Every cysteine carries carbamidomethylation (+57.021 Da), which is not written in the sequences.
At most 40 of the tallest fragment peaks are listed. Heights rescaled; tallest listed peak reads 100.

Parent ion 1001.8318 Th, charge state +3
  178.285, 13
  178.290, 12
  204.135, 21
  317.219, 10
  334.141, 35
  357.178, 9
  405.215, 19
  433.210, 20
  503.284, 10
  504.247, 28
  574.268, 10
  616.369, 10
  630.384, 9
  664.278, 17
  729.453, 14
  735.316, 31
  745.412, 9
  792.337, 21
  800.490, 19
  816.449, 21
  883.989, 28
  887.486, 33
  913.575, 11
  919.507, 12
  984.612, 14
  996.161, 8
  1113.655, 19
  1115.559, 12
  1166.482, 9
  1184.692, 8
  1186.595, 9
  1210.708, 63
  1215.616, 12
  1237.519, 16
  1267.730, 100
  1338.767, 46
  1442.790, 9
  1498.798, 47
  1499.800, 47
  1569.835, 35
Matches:
1) GMNTAVGDE(me)GGYAPNLGSNAEALAVIAEAVK (prob. 0.25)
2) GMNTAVGD(me)EGGYAPNLGSNAEALAVIAEAVK (prob. 0.10)
3) something unlisted (prob. 0.65)
Fragment assignments for the leading candidate:
| m/z | ion |
|---|---|
| 317.22 | y3+ |
| 574.27 | b6+ |
| 630.38 | y6+ |
| 729.45 | y7+ |
| 800.49 | y8+ |
| 883.99 | y18++ |
| 913.58 | y9+ |
| 919.51 | y19++ |
| 984.61 | y10+ |
| 996.16 | p-NH3+++ |
| 1113.66 | y11+ |
| 1166.48 | b12+ |
| 1184.69 | y12+ |
| 1215.62 | y25++ |
| 1237.52 | b13+ |
| 1442.79 | y15+ |

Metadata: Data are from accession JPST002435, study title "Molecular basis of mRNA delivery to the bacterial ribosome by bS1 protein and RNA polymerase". Organism of origin: Escherichia coli. Experimental condition: fraction: peptide SEC fraction 7. Protease: trypsin. The fragmentation method was HCD, and the measurements were made on Orbitrap Fusion Lumos.